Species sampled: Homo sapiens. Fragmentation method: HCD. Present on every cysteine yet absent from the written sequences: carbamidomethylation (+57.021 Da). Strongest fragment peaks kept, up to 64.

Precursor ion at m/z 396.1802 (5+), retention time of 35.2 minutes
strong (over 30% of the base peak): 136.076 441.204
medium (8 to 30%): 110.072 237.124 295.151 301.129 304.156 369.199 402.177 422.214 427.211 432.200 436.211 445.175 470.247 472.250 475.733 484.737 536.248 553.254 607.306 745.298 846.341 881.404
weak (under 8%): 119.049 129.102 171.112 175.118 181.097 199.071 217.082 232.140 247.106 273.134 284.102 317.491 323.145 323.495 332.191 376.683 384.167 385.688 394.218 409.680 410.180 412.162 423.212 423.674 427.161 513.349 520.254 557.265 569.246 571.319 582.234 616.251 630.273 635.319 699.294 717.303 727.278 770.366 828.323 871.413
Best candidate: TYHPMSEYPTYHTHGR
Match confidence: 99%
Mods: none; Calculated monoisotopic mass: 1975.8635 Da; Explained intensity: 65%; Cleavages seen: 12 of 15; Precursor neutral mass: 1975.865 Da
Annotation: 110.07 -> Imm-H, 136.08 -> Imm-Y, 175.12 -> y1, 199.07 -> int SE-18, 217.08 -> int SE, 232.14 -> y2, 237.12 -> a2, 247.11 -> b2-18, 273.13 -> int YH-28, 295.15 -> y5-18^2+, 301.13 -> int YH, 304.16 -> y5^2+, 323.50 -> y8^3+, 369.20 -> y3, 376.68 -> y6-18^2+, 384.17 -> b3-18, 385.69 -> y6^2+, 402.18 -> b3, 423.67 -> b7^2+, 427.21 -> y7-18^2+, 436.21 -> y7^2+, 445.18 -> int PMSE, 470.25 -> y4, 475.73 -> y8-18^2+, 484.74 -> y8^2+, 557.27 -> y9-18^2+, 607.31 -> y5, 630.27 -> b5, 699.29 -> b6-18, 717.30 -> b6, 770.37 -> y6, 846.34 -> b7, 871.41 -> y7